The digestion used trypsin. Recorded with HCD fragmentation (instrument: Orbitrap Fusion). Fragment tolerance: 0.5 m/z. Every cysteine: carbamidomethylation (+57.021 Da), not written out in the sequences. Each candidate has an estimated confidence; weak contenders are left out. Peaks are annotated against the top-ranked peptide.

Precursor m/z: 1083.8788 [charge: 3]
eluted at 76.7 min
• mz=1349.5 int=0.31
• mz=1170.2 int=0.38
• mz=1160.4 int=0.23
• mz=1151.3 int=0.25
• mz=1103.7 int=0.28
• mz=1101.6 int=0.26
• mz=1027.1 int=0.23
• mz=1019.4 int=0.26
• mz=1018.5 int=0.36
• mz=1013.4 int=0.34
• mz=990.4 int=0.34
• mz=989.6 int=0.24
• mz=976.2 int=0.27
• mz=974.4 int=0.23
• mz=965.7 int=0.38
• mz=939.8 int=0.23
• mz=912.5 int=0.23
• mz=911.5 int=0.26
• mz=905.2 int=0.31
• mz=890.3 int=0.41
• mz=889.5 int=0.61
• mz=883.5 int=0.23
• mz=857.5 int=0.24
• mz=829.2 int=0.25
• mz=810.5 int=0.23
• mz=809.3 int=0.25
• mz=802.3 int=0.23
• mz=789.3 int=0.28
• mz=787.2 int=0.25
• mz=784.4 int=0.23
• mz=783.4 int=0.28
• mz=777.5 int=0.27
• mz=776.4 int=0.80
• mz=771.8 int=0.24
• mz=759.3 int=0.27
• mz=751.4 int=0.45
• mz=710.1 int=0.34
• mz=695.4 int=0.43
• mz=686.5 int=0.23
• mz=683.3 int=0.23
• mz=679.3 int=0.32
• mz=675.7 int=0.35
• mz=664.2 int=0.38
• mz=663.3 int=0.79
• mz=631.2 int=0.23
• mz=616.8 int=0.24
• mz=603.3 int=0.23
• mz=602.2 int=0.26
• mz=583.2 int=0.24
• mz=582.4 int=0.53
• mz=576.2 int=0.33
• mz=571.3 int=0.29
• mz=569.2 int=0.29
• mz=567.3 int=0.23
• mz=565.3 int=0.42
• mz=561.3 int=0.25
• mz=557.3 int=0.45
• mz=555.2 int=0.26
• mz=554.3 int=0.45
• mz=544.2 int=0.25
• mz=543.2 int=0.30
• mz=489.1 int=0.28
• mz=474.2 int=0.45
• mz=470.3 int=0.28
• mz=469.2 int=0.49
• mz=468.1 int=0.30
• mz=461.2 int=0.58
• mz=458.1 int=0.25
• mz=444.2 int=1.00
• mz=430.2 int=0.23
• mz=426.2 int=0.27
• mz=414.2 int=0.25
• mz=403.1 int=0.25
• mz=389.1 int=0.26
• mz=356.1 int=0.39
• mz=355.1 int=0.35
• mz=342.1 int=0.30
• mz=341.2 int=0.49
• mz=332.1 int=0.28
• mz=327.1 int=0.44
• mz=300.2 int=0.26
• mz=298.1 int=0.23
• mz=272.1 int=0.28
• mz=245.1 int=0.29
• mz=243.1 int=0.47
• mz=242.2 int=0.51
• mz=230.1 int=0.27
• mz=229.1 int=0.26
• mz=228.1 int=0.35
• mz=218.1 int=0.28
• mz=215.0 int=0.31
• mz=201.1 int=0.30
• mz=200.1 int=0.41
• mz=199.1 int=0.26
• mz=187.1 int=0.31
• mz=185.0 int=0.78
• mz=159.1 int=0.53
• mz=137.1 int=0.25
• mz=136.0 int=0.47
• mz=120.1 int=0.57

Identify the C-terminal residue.
Arginine, R.

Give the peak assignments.
185.0 (y1+ +R(+10.01)); 298.1 (y2+ +I); 461.2 (y3+ +Y); 576.2 (y4+ +D); 663.3 (y5+ +S); 332.1 (y5++); 776.4 (y6+ +I); 889.5 (y7+ +I); 1018.5 (y8+ +E); 1349.5 (y11+ +PSF); 1170.2 (y21++); 242.2 (b2+ +IQ); 355.1 (b3+ +L); 469.2 (b4+ +N); 582.4 (b5+ +I); 695.4 (b6+ +I); 911.5 (b8+ +DT); 565.3 (b5-NH3+); 327.1 (a3+); 883.5 (a8+); 120.1 (immonium F); 136.0 (immonium Y); 583.2 (b5+ 13C); 664.2 (y5+ 13C); 777.5 (y6+ 13C); 890.3 (y7+ 13C)

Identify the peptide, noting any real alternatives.
IQLNIIDTPGFGDSLDNSPSFEIISDYIR(+10.01)
P(correct): 0.99

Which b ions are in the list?
b2, b3, b4, b5, b6 and b8.